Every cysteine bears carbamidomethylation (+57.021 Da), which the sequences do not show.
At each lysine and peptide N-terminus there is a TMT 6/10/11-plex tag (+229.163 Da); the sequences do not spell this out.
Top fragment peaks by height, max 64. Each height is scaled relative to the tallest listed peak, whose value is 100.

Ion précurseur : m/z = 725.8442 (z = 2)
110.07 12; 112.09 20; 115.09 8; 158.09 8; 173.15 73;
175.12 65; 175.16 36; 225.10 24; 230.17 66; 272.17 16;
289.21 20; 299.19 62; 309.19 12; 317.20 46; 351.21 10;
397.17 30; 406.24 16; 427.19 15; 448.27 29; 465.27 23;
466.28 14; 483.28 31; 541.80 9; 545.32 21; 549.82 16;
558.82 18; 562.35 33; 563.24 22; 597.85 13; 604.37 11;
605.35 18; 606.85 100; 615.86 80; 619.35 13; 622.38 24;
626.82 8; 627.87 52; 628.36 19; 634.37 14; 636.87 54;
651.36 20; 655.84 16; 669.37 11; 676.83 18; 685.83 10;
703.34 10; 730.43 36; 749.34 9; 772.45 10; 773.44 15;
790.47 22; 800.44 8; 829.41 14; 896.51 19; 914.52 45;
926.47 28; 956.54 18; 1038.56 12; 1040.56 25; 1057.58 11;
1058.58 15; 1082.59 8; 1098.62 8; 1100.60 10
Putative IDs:
1) S(ph)PS(ph)PAPPPRR (90%)
Modified residues: phosphorylation on S1 and phosphorylation on S3; Calculated mass: 1449.6734 Da; Error: +0.3 ppm; Explained intensity: 20%; Backbone bonds with an ion: 4 of 9; Protein match: Serine/arginine repetitive matrix protein 1 (SRRM1, Q8IYB3); Residues: 560-569; Protein's organism: Homo sapiens; Measured neutral mass: 1449.674 Da; Residues whose order the peaks leave open: P2-S3, P4-A5, P6-R9
What each peak is:
175.12	y1
622.38	y5
790.47	y7
397.17	b1
158.09	y1-NH3
605.35	y5-NH3
773.44	y7-NH3
956.54	y9-H3PO4
563.24	b3-H3PO4
112.09	R-NH3 immonium
230.17	intact tag

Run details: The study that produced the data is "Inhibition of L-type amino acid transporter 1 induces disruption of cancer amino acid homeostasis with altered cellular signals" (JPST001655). Material from Homo sapiens was analysed. Cleavage enzyme: trypsin. Spectra from Q Exactive.